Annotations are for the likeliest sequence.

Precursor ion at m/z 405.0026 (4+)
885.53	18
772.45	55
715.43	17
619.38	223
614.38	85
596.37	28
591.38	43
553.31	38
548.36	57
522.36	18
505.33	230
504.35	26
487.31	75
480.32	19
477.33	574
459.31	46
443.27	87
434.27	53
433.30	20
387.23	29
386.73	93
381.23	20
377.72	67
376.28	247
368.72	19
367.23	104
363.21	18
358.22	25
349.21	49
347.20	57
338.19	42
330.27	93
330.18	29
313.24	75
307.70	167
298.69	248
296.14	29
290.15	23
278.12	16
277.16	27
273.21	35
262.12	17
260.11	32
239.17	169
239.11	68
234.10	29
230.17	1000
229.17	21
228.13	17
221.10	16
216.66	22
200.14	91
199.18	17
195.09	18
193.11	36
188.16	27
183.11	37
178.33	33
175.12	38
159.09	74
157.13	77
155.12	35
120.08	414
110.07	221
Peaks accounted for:
ion	m/z
y1 +K[TMT6plex]	376.28
y2 +T	477.33
y3 +H	614.38
y3^2+	307.70
y4 +T	715.43
y4^2+	358.22
y5 +G	772.45
y5^2+	386.73
y6 +L	885.53
y6^2+	443.27
b2 +K[TMT6plex]F	505.33
b3 +N	619.38
y2-H2O	459.31
y3-H2O	596.37
y3-H2O^2+	298.69
y4-H2O^2+	349.21
y5-H2O^2+	377.72
y6-H2O^2+	434.27
a1	330.27
a3	591.38
int NI-CO	200.14
int TH-H2O	221.10
int NI	228.13
int TH	239.11
int FN	262.12
int GTH-H2O	278.12
int GTH	296.14
immonium H	110.07
immonium F	120.08
intact tag	230.17
Potential peptides: {"K[TMT6plex]FNILGTHTK[TMT6plex]": "80%", "[TMT6plex]-KFNILGTHTK[TMT6plex]": "15%"}
Observed mass: 1615.981 Da

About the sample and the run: organism=Homo sapiens. The peptides result from digestion with trypsin. Instrument = Orbitrap Fusion Lumos; fragmentation = HCD.